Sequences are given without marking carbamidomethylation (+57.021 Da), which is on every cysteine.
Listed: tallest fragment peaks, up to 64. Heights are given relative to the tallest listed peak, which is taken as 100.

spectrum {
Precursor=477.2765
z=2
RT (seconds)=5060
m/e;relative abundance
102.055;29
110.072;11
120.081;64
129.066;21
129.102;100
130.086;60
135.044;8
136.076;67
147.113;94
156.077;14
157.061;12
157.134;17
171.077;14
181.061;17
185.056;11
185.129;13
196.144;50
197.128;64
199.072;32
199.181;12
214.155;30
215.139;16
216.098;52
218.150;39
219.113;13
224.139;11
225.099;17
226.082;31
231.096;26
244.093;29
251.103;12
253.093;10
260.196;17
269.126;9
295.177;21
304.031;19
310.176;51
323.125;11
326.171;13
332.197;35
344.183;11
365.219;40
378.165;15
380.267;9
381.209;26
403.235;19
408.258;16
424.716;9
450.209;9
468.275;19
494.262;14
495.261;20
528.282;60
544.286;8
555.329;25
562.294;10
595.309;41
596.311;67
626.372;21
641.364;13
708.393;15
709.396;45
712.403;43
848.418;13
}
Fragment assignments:
| m/z | ion |
|---|---|
| 147.113 | y1 +K |
| 310.176 | y2 +Y |
| 381.209 | y3 +A |
| 528.282 | y4 +F |
| 641.364 | y5 +I |
| 712.403 | y6 +A |
| 129.102 | y1-H2O |
| 130.086 | y1-NH3 |
| 224.139 | b2-H2O |
| 295.177 | b3-H2O |
| 408.258 | b4-H2O |
| 555.329 | b5-H2O |
| 626.372 | b6-H2O |
| 214.155 | a2 |
| 468.275 | precursor-H2O++ |
| 332.197 | internal-AIF |
| 403.235 | internal-AIFA |
| 495.261 | internal-IFAY |
| 120.081 | F immonium |
| 136.076 | Y immonium |
Ranking:
1. QIAIFAYK - 0.99
Elemental formula: C47H72N10O11; Calculated monoisotopic mass: 952.5382 Da; Matched intensity: 46%; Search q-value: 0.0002; Protein match: Uncharacterized protein (HCBAA847_1446, A0AAI8MNC9); Location: 453-460; Taxon: Helicobacter cinaedi; Precursor neutral mass: 952.538 Da

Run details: The biological material was derived from Helicobacter cinaedi CCUG 18818 = ATCC BAA-847. Sample details: strain: ATCC BAA-847. The digesting enzyme was trypsin. Spectra from Q Exactive HF.